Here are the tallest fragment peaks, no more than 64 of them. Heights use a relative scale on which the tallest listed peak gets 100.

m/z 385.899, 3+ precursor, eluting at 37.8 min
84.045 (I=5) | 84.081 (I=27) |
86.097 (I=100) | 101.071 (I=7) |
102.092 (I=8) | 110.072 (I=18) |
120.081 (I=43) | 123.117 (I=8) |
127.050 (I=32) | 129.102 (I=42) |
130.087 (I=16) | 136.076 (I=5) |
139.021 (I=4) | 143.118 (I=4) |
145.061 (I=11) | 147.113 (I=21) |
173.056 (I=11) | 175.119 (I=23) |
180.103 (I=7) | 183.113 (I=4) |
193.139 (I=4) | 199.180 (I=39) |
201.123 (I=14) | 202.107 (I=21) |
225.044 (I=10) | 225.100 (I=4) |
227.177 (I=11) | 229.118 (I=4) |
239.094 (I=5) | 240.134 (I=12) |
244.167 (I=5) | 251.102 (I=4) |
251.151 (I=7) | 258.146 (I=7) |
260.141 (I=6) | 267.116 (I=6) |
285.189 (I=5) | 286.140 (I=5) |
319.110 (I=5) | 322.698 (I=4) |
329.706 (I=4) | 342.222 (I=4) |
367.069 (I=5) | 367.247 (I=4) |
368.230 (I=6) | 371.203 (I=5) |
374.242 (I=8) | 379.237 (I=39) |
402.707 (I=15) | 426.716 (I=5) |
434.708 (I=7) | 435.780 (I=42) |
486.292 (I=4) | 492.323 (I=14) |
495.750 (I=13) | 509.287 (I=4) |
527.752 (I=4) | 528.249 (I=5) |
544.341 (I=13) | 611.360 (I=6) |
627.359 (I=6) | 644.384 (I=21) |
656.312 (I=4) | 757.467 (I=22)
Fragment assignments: 147.11: y1, 374.24: y3, 644.38: y5, 322.70: y5++, 757.47: y6, 379.24: y6++, 435.78: y7++, 492.32: y8++, 173.06: b2, 286.14: b3, 129.10: y1-H2O, 130.09: y1-NH3, 627.36: y5-NH3, 145.06: a2, 258.15: a3, 84.05: imm Q-NH3, 84.08: imm K-NH3, 86.10: imm L/I, 101.07: imm Q
Interpretation: GDLLLNRVQK 99%
PTMs: none
Formula: C50H90N16O15
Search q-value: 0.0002
Protein match: 26S proteasome non-ATPase regulatory subunit 6 (Psmd6, Q99JI4)
Location: 373-382
Residues the ladder does not order: G1-D2, N6-R7, V8-Q9

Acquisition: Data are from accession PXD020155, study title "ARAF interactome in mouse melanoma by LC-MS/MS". Organism of origin: Mus musculus. The sample: strain: NRAS-mutated mouse melanoma cells; material: cultured melanoma cells; medium: HAM F-12 with 10% fetal bovine serum; extract: anti-ARAF immunoprecipitation, on-bead tryptic digest. The sample was digested using trypsin. MS instrument: Q Exactive HF-X | fragmentation: HCD.